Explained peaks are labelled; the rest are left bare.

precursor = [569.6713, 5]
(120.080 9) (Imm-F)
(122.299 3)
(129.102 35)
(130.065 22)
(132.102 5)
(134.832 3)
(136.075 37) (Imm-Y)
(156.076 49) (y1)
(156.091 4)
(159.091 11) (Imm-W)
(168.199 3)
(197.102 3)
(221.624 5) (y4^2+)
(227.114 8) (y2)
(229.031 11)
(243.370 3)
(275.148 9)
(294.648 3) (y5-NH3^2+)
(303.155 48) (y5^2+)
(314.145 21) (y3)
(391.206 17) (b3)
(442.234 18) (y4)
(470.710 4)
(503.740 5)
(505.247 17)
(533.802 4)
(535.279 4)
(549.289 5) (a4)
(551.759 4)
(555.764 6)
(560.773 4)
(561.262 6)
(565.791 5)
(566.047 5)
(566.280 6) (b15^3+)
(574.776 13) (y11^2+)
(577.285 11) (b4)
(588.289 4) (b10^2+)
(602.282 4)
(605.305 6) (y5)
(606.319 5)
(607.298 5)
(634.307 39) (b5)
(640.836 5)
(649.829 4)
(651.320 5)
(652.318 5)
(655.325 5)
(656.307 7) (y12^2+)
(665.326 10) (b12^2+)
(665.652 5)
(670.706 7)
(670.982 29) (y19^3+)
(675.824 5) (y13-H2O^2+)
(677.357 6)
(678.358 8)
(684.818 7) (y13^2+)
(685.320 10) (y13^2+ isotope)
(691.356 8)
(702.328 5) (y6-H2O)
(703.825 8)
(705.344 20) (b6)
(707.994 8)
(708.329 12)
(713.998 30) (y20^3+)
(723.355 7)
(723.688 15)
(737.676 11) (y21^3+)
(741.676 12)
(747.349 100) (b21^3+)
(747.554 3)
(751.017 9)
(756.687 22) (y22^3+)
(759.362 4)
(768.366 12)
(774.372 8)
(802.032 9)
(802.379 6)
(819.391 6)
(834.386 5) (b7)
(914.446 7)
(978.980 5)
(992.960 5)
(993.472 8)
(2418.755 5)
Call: RFSWGAEGQRPGFGYGGRASDYKSAH
Est. probability: 99%
Also possible: -
Mods: none; Bond coverage: 15 of 25; Measured neutral mass: 2843.320 Da

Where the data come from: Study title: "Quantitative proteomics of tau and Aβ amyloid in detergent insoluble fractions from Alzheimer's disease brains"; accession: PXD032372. Sample origin: Homo sapiens. Recorded for this sample: material: frontal cortex; clinical group: Alzheimer's disease. Digestion enzyme: Lys-N. The instrument was Orbitrap Eclipse, and the fragmentation method was HCD.